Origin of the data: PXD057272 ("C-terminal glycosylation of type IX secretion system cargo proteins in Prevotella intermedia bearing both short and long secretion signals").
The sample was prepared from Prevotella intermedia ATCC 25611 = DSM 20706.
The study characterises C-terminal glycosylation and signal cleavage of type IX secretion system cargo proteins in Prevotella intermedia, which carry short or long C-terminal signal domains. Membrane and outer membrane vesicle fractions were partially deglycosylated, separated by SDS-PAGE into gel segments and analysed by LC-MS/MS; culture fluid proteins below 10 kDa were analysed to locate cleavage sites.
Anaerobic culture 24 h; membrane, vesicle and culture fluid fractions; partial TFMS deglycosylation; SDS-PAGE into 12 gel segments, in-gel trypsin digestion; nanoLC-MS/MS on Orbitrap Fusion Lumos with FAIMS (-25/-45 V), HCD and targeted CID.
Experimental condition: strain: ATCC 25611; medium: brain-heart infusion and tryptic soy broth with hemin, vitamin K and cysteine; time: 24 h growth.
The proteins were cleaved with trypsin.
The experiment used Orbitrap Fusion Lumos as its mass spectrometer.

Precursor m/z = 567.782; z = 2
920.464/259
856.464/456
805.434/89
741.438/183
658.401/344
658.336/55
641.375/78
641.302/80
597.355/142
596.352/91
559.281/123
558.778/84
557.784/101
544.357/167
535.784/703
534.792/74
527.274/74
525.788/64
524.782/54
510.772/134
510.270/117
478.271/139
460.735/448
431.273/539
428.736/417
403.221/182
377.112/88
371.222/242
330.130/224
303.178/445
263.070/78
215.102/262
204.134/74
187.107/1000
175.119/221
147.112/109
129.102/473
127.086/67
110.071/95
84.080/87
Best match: DVDM(ox)NIKGAR, firm, 99%
Calculated mass: 1133.5499 Da | Explained intensity: 81% | Bonds covered: 8 of 9 | Precursor neutral mass: 1133.549 Da | Residues the ladder does not order: G8-A9
Peaks accounted for: 84.080 is imm. K-NH3; 175.119 is y1; 187.107 is a2; 215.102 is b2; 263.070 is int DM(ox); 303.178 is y3; 330.130 is b3; 371.222 is y7-CH4SO++; 377.112 is int DM(ox)N; 403.221 is y7++; 428.736 is y8-CH4SO++; 431.273 is y4; 460.735 is y8++; 478.271 is y9-CH4SO++; 510.270 is y9++; 510.772 is y9++ 13C; 535.784 is precursor-CH4SO++; 544.357 is y5; 558.778 is precursor-H2O++; 641.375 is y6-NH3; 658.401 is y6; 741.438 is y7-CH4SO; 805.434 is y7; 856.464 is y8-CH4SO; 920.464 is y8